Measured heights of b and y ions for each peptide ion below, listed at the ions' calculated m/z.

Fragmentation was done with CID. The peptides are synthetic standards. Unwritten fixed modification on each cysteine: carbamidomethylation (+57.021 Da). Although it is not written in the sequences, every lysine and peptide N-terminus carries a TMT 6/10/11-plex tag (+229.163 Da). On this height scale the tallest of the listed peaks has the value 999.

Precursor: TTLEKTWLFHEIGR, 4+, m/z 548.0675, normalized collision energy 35
716.434  999 "b8^2"
789.968  831 "b9^2"
659.892  819 "b7^2"
566.853  686 "b6^2"
474.267  626 "y4"
611.326  541 "y5"
615.682  433 "b11^3"
516.329  385 "b5^2"
529.283  373 "y8^2"
758.394  349 "y6"
306.167  325 "y5^2"
672.384  301 "b13^3"
345.224  253 "y3"
653.377  180 "b12^3"
505.959  156 "y10^3"
586.668  156 "y12^3"
436.243  132 "y7^2"
572.668  132 "b10^3"
379.701  120 "y6^2"
175.119  84 "y1"
674.392  84 "b4"
871.478  84 "y7"
432.266  60 "b2"
232.140  36 "y2"
579.806  36 "y9^2"
620.351  36 "y13^3"
331.218  24 "b1"
386.873  24 "y9^3"
930.022  24 "y13^2"
858.498  12 "b10^2"

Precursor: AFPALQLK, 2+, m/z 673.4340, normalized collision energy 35
898.592  999 "y6"
448.276  500 "b2"
301.207  370 "b1"
1045.661  240 "y7"
376.276  190 "y1"
617.418  190 "y3"
489.360  170 "y2"
730.502  140 "y4"
857.508  140 "b6"
616.366  120 "b4"
729.450  120 "b5"
449.800  100 "y6^2"
970.592  90 "b7"
523.334  80 "y7^2"
801.540  70 "y5"
545.328  40 "b3"

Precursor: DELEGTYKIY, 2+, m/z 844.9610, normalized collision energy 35
697.882  999 "b8^2"
754.424  679 "b9^2"
973.556  320 "y6"
716.366  300 "b4"
474.240  190 "b2"
1102.598  150 "y7"
1215.682  150 "y8"
345.197  120 "b1"
587.324  120 "b3"
815.486  100 "y4"
652.423  90 "y3"
1344.725  80 "y9"
773.388  60 "b5"
874.436  60 "b6"
1037.499  60 "b7"
916.534  50 "y5"

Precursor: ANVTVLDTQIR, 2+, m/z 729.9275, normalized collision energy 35
517.309  999 "y4"
942.546  769 "b7"
615.366  200 "b4"
714.435  170 "b5"
945.536  140 "y8"
827.519  110 "b6"
415.250  100 "b2"
514.319  100 "b3"
1158.648  90 "y10"
1284.736  90 "b10"
844.489  80 "y7"
1044.605  70 "y9"
745.420  60 "y6"
1171.652  60 "b9"
301.207  50 "b1"
522.806  50 "y9^2"
632.336  40 "y5"
416.262  30 "y3"
473.272  30 "y8^2"
1043.593  20 "b8"
288.203  10 "y2"

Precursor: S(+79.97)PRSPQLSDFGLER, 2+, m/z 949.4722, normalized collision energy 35
621.336  999 "y5"
751.392  559 "y13^2"
1277.609  420 "b9"
823.394  190 "y7"
1161.590  140 "y10"
702.865  130 "y12^2"
862.416  130 "b13^2"
639.308  120 "b9^2"
1162.582  120 "b8"
1248.622  110 "y11"
834.407  100 "b5"
936.479  100 "y8"
1501.776  100 "y13"
1723.825  80 "b13"
474.267  70 "y4"
650.322  70 "b3"
736.362  70 "y6"
737.354  70 "b4"
1075.550  70 "b7"
1064.537  60 "y9"
397.169  50 "b1"
797.895  50 "b12^2"
712.842  40 "b10^2"
741.353  40 "b11^2"
962.466  40 "b6"
1424.677  30 "b10"
304.162  10 "y2"
417.246  10 "y3"
468.743  10 "y8^2"
494.221  10 "b2"
624.815  10 "y11^2"
1481.699  10 "b11"

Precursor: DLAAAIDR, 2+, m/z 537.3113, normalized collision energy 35
899.504  999 "b7"
671.393  500 "b5"
175.119  370 "y1"
729.425  310 "y7"
345.197  280 "b1"
600.355  270 "b4"
784.477  250 "b6"
529.318  180 "b3"
616.341  150 "y6"
273.156  130 "y5^2"
458.281  130 "b2"
545.304  60 "y5"
474.267  50 "y4"
290.146  20 "y2"
403.230  20 "y3"

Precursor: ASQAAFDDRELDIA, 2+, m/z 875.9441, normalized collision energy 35
774.878  999 "b12^2"
831.421  500 "y7"
920.468  310 "b7"
716.394  160 "y6"
1035.495  140 "b8"
725.844  110 "y13^2"
717.365  100 "b11^2"
805.441  90 "b6"
658.372  60 "b5"
587.335  50 "b4"
516.298  40 "b3"
596.301  40 "b9^2"
660.823  40 "b10^2"
1235.590  40 "y11"
301.207  30 "b1"
547.262  30 "y9^2"
1164.553  30 "y10"
1450.681  30 "y13"
388.239  20 "b2"
1093.516  20 "y9"
946.448  10 "y8"

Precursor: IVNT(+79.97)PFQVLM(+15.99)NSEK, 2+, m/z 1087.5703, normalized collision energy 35
1437.761  999 "y10"
1065.581  170 "y7"
376.276  120 "y1"
966.513  120 "y6"
442.323  110 "b2"
343.254  100 "b1"
556.366  100 "b3"
981.501  100 "b6"
1109.559  90 "b7"
1208.628  90 "b8"
853.429  80 "y5"
505.318  60 "y2"
706.393  60 "y4"
737.380  60 "b4"
1193.640  60 "y8"
1321.712  60 "b9"
592.350  40 "y3"
916.447  40 "y13^2"
1732.818  40 "y12"
809.891  30 "y11^2"
866.913  30 "y12^2"
1798.865  30 "b13"
719.384  20 "y10^2"
1618.775  20 "y11"
1669.822  20 "b12"
1831.886  20 "y13"
1468.747  10 "b10"
1582.790  10 "b11"

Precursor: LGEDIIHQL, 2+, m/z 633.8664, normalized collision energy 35
568.319  999 "b8^2"
870.513  709 "b6"
504.290  509 "b7^2"
1007.572  280 "b7"
644.345  230 "b4"
397.219  200 "y3"
343.254  180 "b1"
757.429  160 "b5"
623.388  90 "y5"
510.303  50 "y4"
260.160  40 "y2"
462.743  30 "y8^2"
529.318  30 "b3"
924.479  30 "y8"
738.414  20 "y6"

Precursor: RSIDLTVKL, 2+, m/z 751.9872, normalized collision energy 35
701.414  999 "b4"
802.560  809 "y5"
686.440  789 "b8^2"
458.277  500 "b6^2"
507.811  370 "b7^2"
473.303  220 "b2"
489.360  120 "y2"
586.387  120 "b3"
689.476  120 "y4"
345.242  110 "y4^2"
1117.703  100 "y8"
588.428  80 "y3"
917.587  60 "y6"
1014.615  60 "b7"
386.271  40 "b1"
814.498  40 "b5"
1030.671  40 "y7"
459.297  30 "y6^2"
559.355  30 "y8^2"
915.546  30 "b6"
407.753  20 "b5^2"
515.839  10 "y7^2"

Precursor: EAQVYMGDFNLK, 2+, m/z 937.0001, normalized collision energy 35
750.471  999 "y4"
1123.529  879 "b8"
1216.623  859 "y8"
558.308  689 "b3"
657.377  599 "b4"
820.440  549 "b5"
1053.560  460 "y7"
922.520  400 "y6"
1315.692  350 "y9"
1514.787  250 "y11"
951.481  230 "b6"
376.276  210 "y1"
430.250  210 "b2"
359.213  190 "b1"
603.403  150 "y3"
1384.641  140 "b10"
1443.750  140 "y10"
1497.724  140 "b11"
865.498  120 "y5"
1008.502  110 "b7"
489.360  100 "y2"
1270.598  100 "b9"
658.350  40 "y9^2"

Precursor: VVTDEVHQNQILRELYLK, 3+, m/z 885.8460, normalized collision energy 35
1006.578  999 "y14^2"
1164.150  858 "y17^2"
1251.653  662 "b9"
644.382  489 "b4"
1114.615  380 "y16^2"
942.057  348 "y13^2"
1140.631  348 "b17^2"
773.424  228 "b5"
1084.089  228 "b16^2"
872.493  206 "b6"
376.276  195 "y1"
489.360  195 "y2"
823.993  174 "y11^2"
652.423  163 "y3"
803.444  163 "b12^2"
690.359  152 "b10^2"
765.507  152 "y4"
1002.557  152 "b15^2"
1064.092  152 "y15^2"
329.239  141 "b1"
428.307  109 "b2"
759.964  109 "y10^2"
892.523  109 "y12^2"
946.015  98 "b14^2"
894.550  76 "y5"
1009.552  76 "b7"
746.901  65 "b11^2"
1050.651  65 "y6"
529.355  54 "b3"
569.309  43 "b8^2"
626.330  43 "b9^2"
702.942  43 "y9^2"
1137.610  43 "b8"
1276.819  33 "y8"
505.279  22 "b7^2"
525.829  22 "y6^2"
582.371  22 "y7^2"
638.913  22 "y8^2"
1492.796  22 "b11"
1518.921  22 "y10"
1605.880  22 "b12"
1379.712  11 "b10"
1646.979  11 "y11"